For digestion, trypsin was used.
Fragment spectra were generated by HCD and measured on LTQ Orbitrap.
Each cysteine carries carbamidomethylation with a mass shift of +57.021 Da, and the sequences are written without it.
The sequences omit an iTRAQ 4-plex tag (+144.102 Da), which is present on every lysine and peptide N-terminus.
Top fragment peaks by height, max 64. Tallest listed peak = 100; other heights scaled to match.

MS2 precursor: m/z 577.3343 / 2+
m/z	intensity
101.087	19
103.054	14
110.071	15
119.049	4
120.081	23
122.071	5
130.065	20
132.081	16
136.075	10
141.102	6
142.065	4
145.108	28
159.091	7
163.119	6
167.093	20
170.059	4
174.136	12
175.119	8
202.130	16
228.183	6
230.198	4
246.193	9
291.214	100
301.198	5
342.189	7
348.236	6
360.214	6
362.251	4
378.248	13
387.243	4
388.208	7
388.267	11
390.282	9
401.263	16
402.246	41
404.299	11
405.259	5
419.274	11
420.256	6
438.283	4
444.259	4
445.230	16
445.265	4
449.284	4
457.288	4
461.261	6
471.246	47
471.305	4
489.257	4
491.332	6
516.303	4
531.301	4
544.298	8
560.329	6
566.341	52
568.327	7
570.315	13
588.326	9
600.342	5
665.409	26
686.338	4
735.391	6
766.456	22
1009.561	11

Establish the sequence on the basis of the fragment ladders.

The 2+ precursor at m/z 577.3343 corresponds to a neutral mass of 1152.654 Da.

y ions in order from the C-terminus, measured from water plus a proton (19.018):
y1 291.214: +272.196 = K(+144.10)
y2 419.274: +128.060 = Q
y3 566.341: +147.067 = F
y4 665.409: +99.068 = V
y5 766.456: +101.047 = T
Mass difference, last y ion to MH+: 387.21 = a gap that may be D + Q, or E + N, or G + W, after taking off the terminal +144.10 (this step gives no order)

b series, N-terminal residue first, counted from a proton (1.007):
b1 202.130: +201.123 = G with the terminal +144.10
b2 388.208: +186.078 = W
b3 489.257: +101.049 = T
b4 588.326: +99.069 = V
b5 735.391: +147.065 = F
How far from the last b ion to MH+ minus water? 400.26 = a gap that may be K(+144.10) + Q (this step gives no order)

For the matched peptide, GWTVFQK, the calculated mass is 1152.654 Da.

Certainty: almost certain
Explained peaks: 291.214 -> y1, 566.341 -> y3, 471.246 -> b3-18, 402.246 -> y2-17, 145.108 -> intact tag, 665.409 -> y4, 120.081 -> immonium F, 766.456 -> y5, 401.263 -> y2-18, 202.130 -> b1, 570.315 -> b4-18, 174.136 -> a1, 419.274 -> y2, 588.326 -> b4, 568.327 -> precursor-18^2+, 388.208 -> b2, 159.091 -> immonium W, 461.261 -> a3, 735.391 -> b5, 360.214 -> a2, 560.329 -> a4, 489.257 -> b3